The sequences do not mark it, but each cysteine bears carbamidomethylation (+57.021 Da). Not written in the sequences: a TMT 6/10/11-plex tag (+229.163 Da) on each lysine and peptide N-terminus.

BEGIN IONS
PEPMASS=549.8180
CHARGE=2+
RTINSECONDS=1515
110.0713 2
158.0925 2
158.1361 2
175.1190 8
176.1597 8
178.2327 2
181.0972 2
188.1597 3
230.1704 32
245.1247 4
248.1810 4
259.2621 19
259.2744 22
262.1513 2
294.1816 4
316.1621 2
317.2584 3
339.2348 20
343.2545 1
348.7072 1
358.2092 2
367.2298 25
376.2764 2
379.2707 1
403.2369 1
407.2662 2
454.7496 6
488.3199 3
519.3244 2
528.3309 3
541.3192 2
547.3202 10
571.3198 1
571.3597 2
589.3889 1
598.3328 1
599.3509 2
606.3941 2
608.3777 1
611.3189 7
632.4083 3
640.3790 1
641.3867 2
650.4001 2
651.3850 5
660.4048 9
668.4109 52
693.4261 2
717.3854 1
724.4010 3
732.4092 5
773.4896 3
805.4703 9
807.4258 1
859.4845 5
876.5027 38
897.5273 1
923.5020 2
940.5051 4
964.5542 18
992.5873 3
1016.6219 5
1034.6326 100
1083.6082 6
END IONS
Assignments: imm H at 110.0713, y1-NH3 at 158.0925, y1 at 175.1190, intact tag at 230.1704, y2-NH3 at 245.1247, y2 at 262.1513, a1 at 339.2348, y3-NH3 at 358.2092, b1 at 367.2298, y4 at 488.3199, b3-CH4SO at 547.3202, y5-CH4SO at 571.3597, b3 at 611.3189, b4-CH4SO at 660.4048, y6-CH4SO at 668.4109, b4 at 724.4010, y6 at 732.4092, b5-CH4SO at 773.4896
Proposed sequence: HPM(+15.99)LLSR
P(correct): 99%
PTMs: oxidation on M3
Molecular formula: C45[13C]4H84N13[15N]O12S
Explained intensity: 38%
Bonds covered: 5 of 6
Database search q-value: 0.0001
Protein: ATP synthase gamma chain (atpG, P37810)
Location: 65-71
Observed mass: 1097.621 Da
Residues whose order the peaks leave open: P2-M3

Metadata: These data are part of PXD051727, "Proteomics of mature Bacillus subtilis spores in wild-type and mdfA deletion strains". The sample analysed here came from Bacillus subtilis PY79. Digestion was done with trypsin. Which instrument? Orbitrap Fusion.